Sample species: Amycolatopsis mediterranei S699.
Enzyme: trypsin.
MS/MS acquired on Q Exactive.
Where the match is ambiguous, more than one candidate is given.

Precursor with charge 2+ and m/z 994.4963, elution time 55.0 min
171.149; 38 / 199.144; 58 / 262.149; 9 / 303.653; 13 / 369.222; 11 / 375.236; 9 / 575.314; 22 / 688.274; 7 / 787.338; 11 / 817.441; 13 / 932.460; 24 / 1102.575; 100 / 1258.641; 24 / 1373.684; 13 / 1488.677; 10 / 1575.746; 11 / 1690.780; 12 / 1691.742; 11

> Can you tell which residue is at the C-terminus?
Arginine, written R.

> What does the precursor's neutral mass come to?
(m/z − 1.00728) × 2 = 1986.978 Da.

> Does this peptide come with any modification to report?
Modifications to report: none.

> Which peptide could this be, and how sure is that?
{"VVVDSDDGVGLDEIAEISR": "99%"}

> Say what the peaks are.
ion	m/z
a2	171.149
b2	199.144
y2	262.149
y3	375.236
y5	575.314
b8	787.338
y7	817.441
y8	932.460
y10	1102.575
y12	1258.641
y13	1373.684
y15	1575.746
y16	1690.780

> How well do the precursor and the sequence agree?
The theoretical m/z is 994.4946, which gives an error of +1.7 ppm.